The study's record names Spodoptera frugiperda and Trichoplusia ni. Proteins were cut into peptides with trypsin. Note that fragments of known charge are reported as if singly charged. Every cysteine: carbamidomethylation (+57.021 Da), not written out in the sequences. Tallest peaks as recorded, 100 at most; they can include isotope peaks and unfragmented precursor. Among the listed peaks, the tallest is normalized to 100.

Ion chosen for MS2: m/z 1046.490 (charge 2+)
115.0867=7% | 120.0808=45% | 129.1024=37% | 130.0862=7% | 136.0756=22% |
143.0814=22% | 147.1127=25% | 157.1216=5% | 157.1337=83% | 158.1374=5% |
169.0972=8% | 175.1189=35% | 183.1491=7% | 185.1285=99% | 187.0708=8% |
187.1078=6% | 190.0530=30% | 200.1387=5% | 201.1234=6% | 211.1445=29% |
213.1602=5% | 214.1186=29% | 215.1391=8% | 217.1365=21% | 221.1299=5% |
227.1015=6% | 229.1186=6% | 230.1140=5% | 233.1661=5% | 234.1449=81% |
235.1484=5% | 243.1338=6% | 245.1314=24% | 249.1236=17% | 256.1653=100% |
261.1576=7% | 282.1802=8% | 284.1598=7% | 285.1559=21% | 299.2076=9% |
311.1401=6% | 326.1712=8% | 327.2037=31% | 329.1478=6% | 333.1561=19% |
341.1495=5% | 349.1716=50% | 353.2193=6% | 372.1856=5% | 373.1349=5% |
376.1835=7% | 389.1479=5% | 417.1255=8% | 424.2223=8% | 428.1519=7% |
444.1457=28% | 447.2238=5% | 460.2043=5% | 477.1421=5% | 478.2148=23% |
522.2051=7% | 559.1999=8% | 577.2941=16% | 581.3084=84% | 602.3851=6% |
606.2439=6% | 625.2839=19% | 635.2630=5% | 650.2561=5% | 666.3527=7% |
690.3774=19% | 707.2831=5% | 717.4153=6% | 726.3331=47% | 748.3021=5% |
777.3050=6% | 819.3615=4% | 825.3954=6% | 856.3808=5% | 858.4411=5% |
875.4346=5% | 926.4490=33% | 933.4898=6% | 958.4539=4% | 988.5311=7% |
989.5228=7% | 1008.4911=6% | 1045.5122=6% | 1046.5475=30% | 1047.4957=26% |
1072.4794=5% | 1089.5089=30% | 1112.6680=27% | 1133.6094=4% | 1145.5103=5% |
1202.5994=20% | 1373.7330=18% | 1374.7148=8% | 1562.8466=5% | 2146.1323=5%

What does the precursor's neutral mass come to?
The calculation (m/z − 1.00728) × 2 returns 2090.965 Da.

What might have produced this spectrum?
{"AIAAADDDFLYTVTFEN(+0.98)SK": "99%"}

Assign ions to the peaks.
mz,ion
147.1127,y1
234.1449,y2
349.1716,y3
478.2148,y4
625.2839,y5
726.3331,y6
825.3954,y7
926.4490,y8
1089.5089,y9
1202.5994,y10
185.1285,b2
256.1653,b3
327.2037,b4
129.1024,y1-H2O
130.0862,y1-NH3
460.2043,y4-H2O
1072.4794,y9-NH3
157.1337,a2
299.2076,a4
115.0867,internal AA-CO
143.0814,internal AA
187.0708,internal AD
201.1234,internal TV
214.1186,internal AAA
221.1299,internal TF-CO
233.1661,internal FL-CO
249.1236,internal TF
261.1576,internal FL
329.1478,internal AAAD
373.1349,internal AADD
417.1255,internal ADDD
424.2223,internal FLY
120.0808,immonium F
136.0756,immonium Y
158.1374,a2 isotope
235.1484,y2 isotope

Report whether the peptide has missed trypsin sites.
No, none.

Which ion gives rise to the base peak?
m/z 256.1653 is labelled b3, which refers to the first 3 residues (AIA), charge 1+.

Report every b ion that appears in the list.
b2, b3 and b4.

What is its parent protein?
Methylated-DNA--protein-cysteine methyltransferase (SFRICE_005723, A0A2H1VHG3, Spodoptera frugiperda), residues 732 to 750; it is shared, with other genes numbering 1.